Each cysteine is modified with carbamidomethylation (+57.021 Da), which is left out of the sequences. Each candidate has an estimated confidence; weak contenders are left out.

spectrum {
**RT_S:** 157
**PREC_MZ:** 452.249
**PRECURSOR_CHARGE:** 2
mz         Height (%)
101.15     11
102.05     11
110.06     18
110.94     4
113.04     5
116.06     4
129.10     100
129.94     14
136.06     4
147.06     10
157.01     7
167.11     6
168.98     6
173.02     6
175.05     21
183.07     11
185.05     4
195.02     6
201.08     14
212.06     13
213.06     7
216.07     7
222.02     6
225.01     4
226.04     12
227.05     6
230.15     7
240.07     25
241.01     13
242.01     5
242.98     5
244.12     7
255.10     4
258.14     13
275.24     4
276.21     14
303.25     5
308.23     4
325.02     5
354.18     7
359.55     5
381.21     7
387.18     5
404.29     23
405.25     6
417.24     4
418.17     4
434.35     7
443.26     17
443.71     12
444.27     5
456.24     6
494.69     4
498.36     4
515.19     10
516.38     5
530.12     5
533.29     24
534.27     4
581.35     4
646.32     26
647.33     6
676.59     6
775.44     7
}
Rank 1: QELEKTR, confident, 99%
Modifications: none
Molecular formula: C37H66N12O14
Matched intensity: 33%
Bonds covered: 6 of 6
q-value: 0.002
Neutral mass: 902.483 Da
Residues whose order the peaks leave open: none
Fragment assignments:
175.05 y1
276.21 y2
404.29 y3
533.29 y4
646.32 y5
775.44 y6
258.14 b2
240.07 b2-H2O
354.18 b3-NH3
101.15 a1
230.15 a2
443.26 p-H2O(2+)
405.25 y3 isotope
534.27 y4 isotope
647.33 y5 isotope

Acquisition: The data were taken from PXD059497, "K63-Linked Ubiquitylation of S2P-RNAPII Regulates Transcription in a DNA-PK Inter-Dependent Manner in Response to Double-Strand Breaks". This one is from Homo sapiens. Conditions of this sample: strain: U2OS; material: cell lysate immunoprecipitate; treatment: neocarzinostatin; time: 30 min; antibody: S2P-RNAPII; extract: immunoprecipitation, on-bead digestion. Digestion enzyme: trypsin. MS2 spectra: HCD, acquired on Orbitrap Fusion Lumos. Fragment tolerance: 0.5 m/z.